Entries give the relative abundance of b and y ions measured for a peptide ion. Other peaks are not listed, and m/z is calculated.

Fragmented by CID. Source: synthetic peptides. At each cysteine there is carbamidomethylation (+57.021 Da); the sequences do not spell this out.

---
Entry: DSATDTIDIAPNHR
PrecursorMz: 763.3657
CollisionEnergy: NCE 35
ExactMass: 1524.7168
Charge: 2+
mass: [274.10, 312.18, 375.15, 411.71, 426.22, 468.26, 490.18, 518.78, 523.27, 576.29, 591.23, 594.31, 626.82, 662.34, 676.31, 704.31, 705.85, 707.39, 819.34, 822.42, 932.42, 935.51, 1003.46, 1036.55, 1100.51, 1151.58, 1214.55, 1252.63, 1323.67, 1351.61]
int: [1, 4, 4, 1, 2, 1, 3, 6, 94, 5, 11, 100, 14, 8, 2, 12, 30, 55, 16, 70, 12, 23, 13, 20, 1, 12, 1, 4, 1, 4]
ion: ["b3", "y2", "b4", "y7²⁺", "y3", "y8²⁺", "b5", "y9²⁺", "y4", "y10²⁺", "b6", "y5", "y11²⁺", "y12²⁺", "b13²⁺", "b7", "y13²⁺", "y6", "b8", "y7", "b9", "y8", "b10", "y9", "b11", "y10", "b12", "y11", "y12", "b13"]

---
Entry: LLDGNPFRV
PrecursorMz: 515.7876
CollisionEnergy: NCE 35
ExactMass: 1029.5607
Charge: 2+
mass: [227.18, 259.66, 274.19, 316.68, 342.20, 345.19, 399.22, 402.70, 421.26, 457.25, 459.25, 610.32, 632.35, 689.37, 757.39, 804.40, 913.49, 917.48]
int: [25, 1, 7, 1, 12, 1, 5, 1, 4, 43, 5, 1, 7, 17, 2, 100, 1, 4]
ion: ["b2", "y4²⁺", "y2", "y5²⁺", "b3", "y6²⁺", "b4", "y7²⁺", "y3", "b8²⁺", "y8²⁺", "b6", "y5", "y6", "b7", "y7", "b8", "y8"]

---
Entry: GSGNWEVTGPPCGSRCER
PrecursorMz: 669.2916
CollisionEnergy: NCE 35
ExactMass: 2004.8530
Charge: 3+
mass: [202.08, 304.16, 316.13, 354.17, 382.68, 462.69, 464.19, 502.20, 511.22, 559.75, 588.26, 620.29, 631.25, 638.78, 688.31, 707.33, 730.32, 752.84, 771.84, 831.36, 845.87, 888.38, 902.90, 924.38, 974.92, 985.44, 1021.43, 1082.49, 1118.48, 1175.50, 1242.52, 1299.54, 1386.57]
int: [1, 1, 3, 1, 1, 1, 1, 7, 2, 43, 72, 4, 5, 100, 79, 1, 7, 88, 1, 8, 47, 5, 7, 2, 1, 1, 1, 1, 1, 1, 1, 1, 1]
ion: ["b3", "y2", "b4", "y5²⁺", "y6²⁺", "y7²⁺", "y3", "b5", "y8²⁺", "y9²⁺", "y10²⁺", "y4", "b6", "y11²⁺", "y12²⁺", "y5", "b7", "y13²⁺", "b15²⁺", "b8", "y14²⁺", "b9", "y15²⁺", "y7", "y17²⁺", "b10", "y8", "b11", "y9", "y10", "b12", "b13", "b14"]

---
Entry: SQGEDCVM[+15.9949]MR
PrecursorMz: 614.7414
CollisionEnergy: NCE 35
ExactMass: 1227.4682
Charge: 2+
mass: [175.12, 216.10, 273.12, 306.16, 402.16, 414.16, 453.19, 507.20, 517.19, 552.26, 571.23, 677.22, 712.29, 776.29, 827.32, 923.32, 956.36, 1013.38, 1054.36]
int: [4, 18, 6, 10, 16, 9, 26, 19, 11, 13, 22, 3, 22, 8, 36, 4, 10, 100, 12]
ion: ["y1", "b2", "b3", "y2", "b4", "y6²⁺", "y3", "y8²⁺", "b5", "y4", "y9²⁺", "b6", "y5", "b7", "y6", "b8", "y7", "y8", "b9"]

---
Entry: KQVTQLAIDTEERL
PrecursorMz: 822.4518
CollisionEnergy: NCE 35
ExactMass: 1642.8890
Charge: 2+
mass: [257.16, 288.20, 356.23, 385.23, 417.25, 438.23, 457.28, 499.29, 530.29, 546.29, 585.34, 594.32, 614.33, 647.34, 678.85, 694.38, 698.42, 756.90, 758.40, 762.36, 769.46, 875.45, 882.54, 946.48, 997.57, 1059.57, 1098.62, 1187.63, 1227.66, 1288.67, 1356.70, 1387.74, 1515.80]
int: [5, 8, 11, 1, 21, 1, 12, 1, 2, 8, 9, 1, 1, 86, 1, 5, 29, 46, 48, 65, 32, 53, 30, 100, 60, 47, 3, 24, 19, 70, 7, 54, 20]
ion: ["b2", "y2", "b3", "b7²⁺", "y3", "y7²⁺", "b4", "b9²⁺", "y9²⁺", "y4", "b5", "y10²⁺", "b11²⁺", "y5", "b12²⁺", "y12²⁺", "b6", "b13²⁺", "y13²⁺", "y6", "b7", "y7", "b8", "y8", "b9", "y9", "b10", "y10", "b11", "y11", "b12", "y12", "y13"]

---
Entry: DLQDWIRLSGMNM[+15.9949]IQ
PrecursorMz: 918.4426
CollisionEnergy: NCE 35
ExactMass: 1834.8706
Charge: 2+
mass: [260.16, 357.18, 407.20, 464.24, 472.20, 521.24, 564.30, 589.80, 652.28, 658.28, 658.33, 709.30, 715.35, 740.36, 771.37, 788.87, 796.33, 804.39, 845.41, 860.93, 909.42, 927.47, 1040.55, 1065.52, 1127.58, 1178.60, 1184.61, 1315.65, 1364.68, 1429.69, 1479.71, 1576.72, 1607.77, 1689.81]
int: [2, 3, 5, 1, 2, 24, 2, 1, 8, 11, 11, 54, 2, 1, 31, 61, 42, 11, 60, 5, 17, 23, 55, 52, 100, 11, 17, 62, 6, 14, 5, 14, 1, 11]
ion: ["y2", "b3", "y3", "b7²⁺", "b4", "y4", "b9²⁺", "y10²⁺", "y5", "b5", "b11²⁺", "y6", "b12²⁺", "y12²⁺", "b6", "b13²⁺", "y7", "y13²⁺", "b14²⁺", "y14²⁺", "y8", "b7", "b8", "y9", "b9", "y10", "b10", "b11", "y11", "b12", "y12", "b13", "y13", "b14"]

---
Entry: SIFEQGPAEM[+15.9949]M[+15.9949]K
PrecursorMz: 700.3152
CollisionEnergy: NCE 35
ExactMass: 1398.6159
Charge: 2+
mass: [201.12, 294.15, 348.19, 369.66, 398.17, 441.18, 462.20, 477.23, 526.72, 570.23, 600.26, 605.29, 641.26, 656.80, 662.31, 738.32, 759.37, 795.34, 830.40, 923.40, 959.45, 1052.44, 1106.48, 1199.51, 1253.52]
int: [1, 4, 8, 1, 1, 22, 7, 12, 5, 18, 100, 17, 2, 2, 15, 38, 1, 72, 6, 17, 12, 13, 3, 6, 3]
ion: ["b2", "y2", "b3", "y6²⁺", "y7²⁺", "y3", "y8²⁺", "b4", "y9²⁺", "y4", "y10²⁺", "b5", "y5", "y11²⁺", "b6", "y6", "b7", "y7", "b8", "y8", "b9", "y9", "b10", "y10", "b11"]

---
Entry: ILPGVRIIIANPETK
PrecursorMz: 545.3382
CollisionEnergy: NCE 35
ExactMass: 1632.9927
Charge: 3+
mass: [189.11, 227.18, 248.16, 318.71, 324.23, 330.17, 375.26, 377.20, 381.25, 386.71, 431.80, 443.26, 474.26, 480.32, 488.34, 523.86, 577.85, 580.88, 588.30, 627.38, 629.41, 636.42, 655.89, 659.34, 693.93, 744.45, 749.50, 760.96, 772.42, 862.59, 885.50, 975.67, 998.59, 1046.71, 1154.69, 1160.75, 1310.78]
int: [1, 100, 3, 3, 1, 1, 4, 1, 1, 3, 27, 2, 5, 2, 13, 16, 3, 9, 5, 4, 1, 2, 15, 8, 5, 3, 4, 6, 15, 3, 1, 2, 1, 1, 1, 1, 1]
ion: ["y3²⁺", "b2", "y2", "b6²⁺", "b3", "y6²⁺", "b7²⁺", "y3", "b4", "y7²⁺", "b8²⁺", "y8²⁺", "y4", "b5", "b9²⁺", "b10²⁺", "y10²⁺", "b11²⁺", "y5", "y11²⁺", "b12²⁺", "b6", "y12²⁺", "y6", "b13²⁺", "b14²⁺", "b7", "y14²⁺", "y7", "b8", "y8", "b9", "y9", "b10", "y10", "b11", "y12"]